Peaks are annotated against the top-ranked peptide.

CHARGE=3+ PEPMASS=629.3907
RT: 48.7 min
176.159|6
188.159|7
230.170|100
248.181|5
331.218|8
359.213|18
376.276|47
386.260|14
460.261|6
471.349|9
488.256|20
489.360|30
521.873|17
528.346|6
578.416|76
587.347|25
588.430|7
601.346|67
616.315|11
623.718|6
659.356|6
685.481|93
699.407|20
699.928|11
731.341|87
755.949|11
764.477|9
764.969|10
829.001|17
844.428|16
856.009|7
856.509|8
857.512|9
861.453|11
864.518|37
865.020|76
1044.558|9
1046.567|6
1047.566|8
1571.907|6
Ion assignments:
y1	376.276
y2	489.360
y3	588.430
y4	685.481
y5++	521.873
y6++	578.416
y9++	764.477
b1	359.213
b2	488.256
b3	616.315
b4	731.341
b5	844.428
b6++	601.346
b8++	699.407
b9++	755.949
y2-H2O	471.349
a1	331.218
a2	460.261
parent-NH3+++	623.718
whole tag	230.170
Best hit: (+229.16)-EEQDIK(+229.16)PVIK(+229.16) (very strong)
Modifications: a TMT 6/10/11-plex tag on the N-terminus, a TMT 6/10/11-plex tag on K6 and a TMT 6/10/11-plex tag on K10 | Theoretical neutral mass: 1885.1493 Da | Precursor error: +0.5 ppm | Matched intensity: 70% | Cleavages seen: 9 of 9 | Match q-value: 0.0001

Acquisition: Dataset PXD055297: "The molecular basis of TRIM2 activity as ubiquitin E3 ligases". Species listed for the study: Homo sapiens and Mus musculus. Experimental condition: method: TMT isobaric labelling, high pH reversed-phase fractionation, nanoLC-MS/MS DDA; fraction: fraction 11. The peptides result from digestion with trypsin. Fragmentation: HCD.